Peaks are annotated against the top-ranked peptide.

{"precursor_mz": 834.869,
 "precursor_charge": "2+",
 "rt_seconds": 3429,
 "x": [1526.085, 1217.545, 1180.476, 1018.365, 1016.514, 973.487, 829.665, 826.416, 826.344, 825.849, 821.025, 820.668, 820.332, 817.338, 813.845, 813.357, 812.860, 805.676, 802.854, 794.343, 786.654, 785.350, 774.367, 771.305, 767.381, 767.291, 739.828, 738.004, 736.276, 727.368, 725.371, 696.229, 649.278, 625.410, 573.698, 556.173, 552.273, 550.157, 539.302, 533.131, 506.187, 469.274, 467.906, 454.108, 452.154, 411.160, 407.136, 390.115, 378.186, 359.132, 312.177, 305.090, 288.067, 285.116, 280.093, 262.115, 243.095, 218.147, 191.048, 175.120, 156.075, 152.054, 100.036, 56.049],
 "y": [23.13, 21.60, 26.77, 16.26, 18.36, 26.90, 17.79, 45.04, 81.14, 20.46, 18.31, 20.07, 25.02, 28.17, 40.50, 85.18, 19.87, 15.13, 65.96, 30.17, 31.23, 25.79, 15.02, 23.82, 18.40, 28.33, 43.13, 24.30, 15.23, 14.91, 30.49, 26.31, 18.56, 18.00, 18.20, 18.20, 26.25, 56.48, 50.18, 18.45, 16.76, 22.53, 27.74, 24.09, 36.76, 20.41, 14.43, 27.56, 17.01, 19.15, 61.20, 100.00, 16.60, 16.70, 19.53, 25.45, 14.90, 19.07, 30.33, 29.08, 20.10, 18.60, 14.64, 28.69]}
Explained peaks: 175.120: y_1+; 312.177: y_2+; 539.302: y_4+; 725.371: y_6+; 826.416: y_7+; 973.487: y_8+; 1217.545: y_10+; 739.828: y_12++; 191.048: b_1+; 305.090: b_2+; 452.154: b_3+; 696.229: b_5+; 288.067: b_2-NH3+; 550.157: b_4-NH3+; 802.854: p-CH4SO++; 825.849: p-H2O++; 826.344: p-NH3++; 506.187: internal-NFDE
Proposed sequence: [Carbamyl]-M[Oxidation]NFDEFTGEVQHR
Match probability: 90%
Other possibilities: -
Calculated mass: 1667.6998 Da; Matched intensity: 42%; Bond coverage: 9 of 12; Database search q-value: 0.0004; Organism: Haloferax mediterranei; Precursor neutral mass: 1667.723 Da

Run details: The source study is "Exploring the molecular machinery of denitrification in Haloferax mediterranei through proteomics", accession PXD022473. The biological material was derived from Haloferax mediterranei ATCC 33500. Sample details: strain: R-4 (ATCC 33500); material: membrane fraction (detergent micelles); genotype: wild type; treatment: anaerobic with 50 mM nitrate (denitrifying); time: 6 days anaerobic incubation; medium: 20% salt water with 0.5% yeast extract; extract: Triton X-100 solubilised membrane proteins; method: reversed-phase peptide LC, positive ESI QTOF, Auto MS/MS. The digestion used trypsin. Spectra were acquired by CID fragmentation.